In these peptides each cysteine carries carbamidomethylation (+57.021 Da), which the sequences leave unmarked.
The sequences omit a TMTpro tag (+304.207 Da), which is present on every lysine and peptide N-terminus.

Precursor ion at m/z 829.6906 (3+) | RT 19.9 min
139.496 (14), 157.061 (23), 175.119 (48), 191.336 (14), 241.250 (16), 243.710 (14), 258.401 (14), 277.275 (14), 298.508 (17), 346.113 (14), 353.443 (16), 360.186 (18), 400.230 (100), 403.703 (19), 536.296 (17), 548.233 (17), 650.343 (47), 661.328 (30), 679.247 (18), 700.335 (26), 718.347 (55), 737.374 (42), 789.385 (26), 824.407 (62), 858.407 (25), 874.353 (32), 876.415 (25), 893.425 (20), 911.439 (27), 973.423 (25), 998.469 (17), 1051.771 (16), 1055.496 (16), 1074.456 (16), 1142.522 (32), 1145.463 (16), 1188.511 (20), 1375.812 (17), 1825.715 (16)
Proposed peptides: {"SSGNSSSSGSGSGS(+79.97)TSAGSSSPGAR": "30%", "SSGNSSSSGSGS(+79.97)GSTSAGSSSPGAR": "25%", "SSGNSSSSGSGSGST(+79.97)SAGSSSPGAR": "20%", "SSGNSSSSGSGSGSTS(+79.97)AGSSSPGAR": "15%"}
Localization is not certain.
Protein: Aspartyl/asparaginyl beta-hydroxylase (ASPH, Q12797); Protein's organism: Homo sapiens; Precursor neutral mass: 2486.050 Da
Peak annotations (first sequence): 175.119 (y1); 400.230 (y4); 536.296 (b3); 650.343 (b4); 661.328 (y7); 700.335 (y8-H2O); 718.347 (y8); 737.374 (b5); 789.385 (y9); 824.407 (b6); 858.407 (y10-H2O); 876.415 (y10); 893.425 (b7-H2O); 911.439 (b7); 998.469 (b8); 1055.496 (b9); 1142.522 (b10)

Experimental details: The sample was prepared from Homo sapiens. Recorded for this sample: run type: fraction series; extract: Fe-NTA phosphopeptide enrichment; fraction: 20. The digesting enzyme was trypsin. For these measurements the instrument was Orbitrap Ascend and fragmentation was done by HCD.